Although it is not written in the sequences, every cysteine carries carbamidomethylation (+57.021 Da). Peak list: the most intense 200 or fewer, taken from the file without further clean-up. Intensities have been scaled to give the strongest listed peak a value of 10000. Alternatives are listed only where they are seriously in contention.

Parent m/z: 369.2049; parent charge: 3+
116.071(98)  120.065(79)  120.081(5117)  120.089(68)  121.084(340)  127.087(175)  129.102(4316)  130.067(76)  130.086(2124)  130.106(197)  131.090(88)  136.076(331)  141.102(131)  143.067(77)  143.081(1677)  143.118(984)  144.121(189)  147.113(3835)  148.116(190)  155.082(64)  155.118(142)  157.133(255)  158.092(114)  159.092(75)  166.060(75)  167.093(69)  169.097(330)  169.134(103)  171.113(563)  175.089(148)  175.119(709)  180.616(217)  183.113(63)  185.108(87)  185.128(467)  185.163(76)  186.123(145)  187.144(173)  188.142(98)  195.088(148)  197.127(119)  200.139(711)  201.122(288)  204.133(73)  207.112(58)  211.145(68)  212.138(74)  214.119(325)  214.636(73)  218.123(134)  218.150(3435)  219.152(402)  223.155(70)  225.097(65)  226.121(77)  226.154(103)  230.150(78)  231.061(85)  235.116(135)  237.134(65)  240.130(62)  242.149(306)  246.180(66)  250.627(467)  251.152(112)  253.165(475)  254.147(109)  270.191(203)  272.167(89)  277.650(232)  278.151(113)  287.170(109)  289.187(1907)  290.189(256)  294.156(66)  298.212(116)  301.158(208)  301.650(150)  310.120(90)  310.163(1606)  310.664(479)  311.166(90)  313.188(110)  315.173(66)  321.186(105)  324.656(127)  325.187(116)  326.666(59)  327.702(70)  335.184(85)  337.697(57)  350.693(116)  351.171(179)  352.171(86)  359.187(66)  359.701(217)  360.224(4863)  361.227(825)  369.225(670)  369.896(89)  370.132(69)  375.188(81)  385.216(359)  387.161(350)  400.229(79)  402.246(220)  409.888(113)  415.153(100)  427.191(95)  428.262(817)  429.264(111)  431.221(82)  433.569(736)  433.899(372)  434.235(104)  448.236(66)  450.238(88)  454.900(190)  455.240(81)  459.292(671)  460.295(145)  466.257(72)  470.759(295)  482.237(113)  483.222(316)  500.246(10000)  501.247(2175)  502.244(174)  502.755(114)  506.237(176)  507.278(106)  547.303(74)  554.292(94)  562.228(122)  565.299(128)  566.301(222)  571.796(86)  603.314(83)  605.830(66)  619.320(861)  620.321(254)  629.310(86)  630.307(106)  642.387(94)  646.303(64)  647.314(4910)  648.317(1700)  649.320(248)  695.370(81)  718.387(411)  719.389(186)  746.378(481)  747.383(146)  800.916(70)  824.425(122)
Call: IRDDFVAAAK [confident]
Modified residues: none
Calculated mass: 1104.5928 Da
Error: +0.1 ppm
Cleavages seen: 8 of 9
Species: Cupriavidus metallidurans
Peak assignments:
* 120.081 = imm F
* 121.084 = imm F isotope
* 127.087 = b2-NH3++
* 129.102 = y1-H2O
* 130.086 = y1-NH3
* 130.106 = y1-H2O isotope
* 131.090 = y1-NH3 isotope
* 143.081 = int. AA
* 143.118 = int. VA-CO
* 144.121 = int. VA-CO isotope
* 147.113 = y1
* 148.116 = y1 isotope
* 171.113 = int. VA
* 180.616 = y4++
* 200.139 = y2-H2O
* 201.122 = y2-NH3
* 214.119 = int. AAA
* 218.150 = y2
* 219.152 = y2 isotope
* 230.150 = y5++
* 231.061 = int. DD
* 242.149 = int. VAA
* 250.627 = b4++
* 253.165 = b2-NH3
* 270.191 = b2
* 289.187 = y3
* 290.189 = y3 isotope
* 313.188 = int. VAAA
* 360.224 = y4
* 361.227 = y4 isotope
* 385.216 = b3
* 387.161 = int. RDD
* 459.292 = y5
* 460.295 = y5 isotope
* 482.237 = b4-H2O
* 483.222 = b4-NH3
* 500.246 = b4
* 501.247 = b4 isotope
* 619.320 = a5
* 620.321 = a5 isotope
* 647.314 = b5
* 648.317 = b5 isotope
* 649.320 = b5 2nd isotope
* 718.387 = a6
* 719.389 = a6 isotope
* 746.378 = b6
* 747.383 = b6 isotope

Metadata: organism=Cupriavidus metallidurans CH34. The sample: medium: Tris-buffered mineral salt medium with sodium gluconate. Digestion protease: trypsin. Run on Orbitrap Exploris 480, fragmented with HCD.